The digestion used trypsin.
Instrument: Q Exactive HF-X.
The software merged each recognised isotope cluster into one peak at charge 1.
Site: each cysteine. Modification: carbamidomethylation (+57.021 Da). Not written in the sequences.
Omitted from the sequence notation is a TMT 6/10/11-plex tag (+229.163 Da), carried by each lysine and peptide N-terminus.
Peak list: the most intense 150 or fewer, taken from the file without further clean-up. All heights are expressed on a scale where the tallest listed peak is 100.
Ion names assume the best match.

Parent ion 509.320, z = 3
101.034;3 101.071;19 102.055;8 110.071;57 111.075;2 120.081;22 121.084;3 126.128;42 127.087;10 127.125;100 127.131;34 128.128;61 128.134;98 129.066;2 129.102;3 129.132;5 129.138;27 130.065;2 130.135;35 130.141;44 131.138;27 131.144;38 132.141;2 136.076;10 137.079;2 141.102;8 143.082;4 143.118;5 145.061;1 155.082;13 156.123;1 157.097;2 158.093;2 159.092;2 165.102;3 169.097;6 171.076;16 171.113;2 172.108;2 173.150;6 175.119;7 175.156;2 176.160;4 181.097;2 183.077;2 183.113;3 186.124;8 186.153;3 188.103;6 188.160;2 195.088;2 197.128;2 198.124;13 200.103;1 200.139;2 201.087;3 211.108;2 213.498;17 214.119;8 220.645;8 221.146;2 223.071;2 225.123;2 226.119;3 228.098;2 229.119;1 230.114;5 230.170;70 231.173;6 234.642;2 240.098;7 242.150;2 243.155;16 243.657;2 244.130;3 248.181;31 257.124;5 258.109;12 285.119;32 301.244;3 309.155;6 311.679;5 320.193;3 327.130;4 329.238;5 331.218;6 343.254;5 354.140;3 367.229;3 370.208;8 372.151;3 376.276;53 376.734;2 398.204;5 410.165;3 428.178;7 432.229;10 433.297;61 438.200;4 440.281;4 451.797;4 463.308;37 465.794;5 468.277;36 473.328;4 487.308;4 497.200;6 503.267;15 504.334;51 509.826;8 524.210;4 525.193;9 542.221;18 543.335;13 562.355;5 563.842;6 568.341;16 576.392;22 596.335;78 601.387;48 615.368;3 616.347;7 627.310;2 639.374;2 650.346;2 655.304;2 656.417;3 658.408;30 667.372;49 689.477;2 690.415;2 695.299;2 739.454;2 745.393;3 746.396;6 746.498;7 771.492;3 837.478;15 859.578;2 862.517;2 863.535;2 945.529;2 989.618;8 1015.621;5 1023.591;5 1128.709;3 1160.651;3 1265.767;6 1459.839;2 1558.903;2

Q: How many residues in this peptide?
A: Its length is 10 residues.

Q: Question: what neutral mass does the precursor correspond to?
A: The calculation (m/z − 1.00728) × 3 returns 1524.938 Da.

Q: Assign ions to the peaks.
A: y1 +K = 376.276, y2 +S = 463.308, y3 +L = 576.392, y4 +I = 689.477, y5 +G = 746.498, y6 +L = 859.578, b1 +T = 331.218, b2 +H = 468.277, b2 2+ = 234.642, b3 +Q = 596.335, b4 +A = 667.372, b6 +LG = 837.478, b4-NH3 = 650.346, a2 = 440.281, a3 = 568.341, a4 = 639.374, ALG internal = 242.150, QALG internal = 370.208, Imm-Q = 101.071, Imm-H = 110.071, cleaved tag = 230.170, tag reporter = 126.128, tag reporter = 127.125, tag reporter = 127.131, tag reporter = 128.128, tag reporter = 128.134, tag reporter = 129.132, tag reporter = 129.138, tag reporter = 130.135, tag reporter = 130.141, tag reporter = 131.138, tag reporter = 131.144, Imm-H isotope = 111.075, tag reporter isotope = 132.141, cleaved tag isotope = 231.173

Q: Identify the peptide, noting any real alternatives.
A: THQALGILSK
Chance of being right: 99%
Other possibilities: none close

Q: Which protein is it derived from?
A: Lamina-associated polypeptide 2, isoform alpha (TMPO, P42166), residues 611 to 620.

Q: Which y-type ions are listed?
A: y1, y2, y3, y4, y5 and y6.

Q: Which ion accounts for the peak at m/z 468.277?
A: m/z 468.277 corresponds to b2, i.e. the first 2 residues (TH), charge 1+.

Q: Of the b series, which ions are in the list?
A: b1, b2, b3, b4 and b6.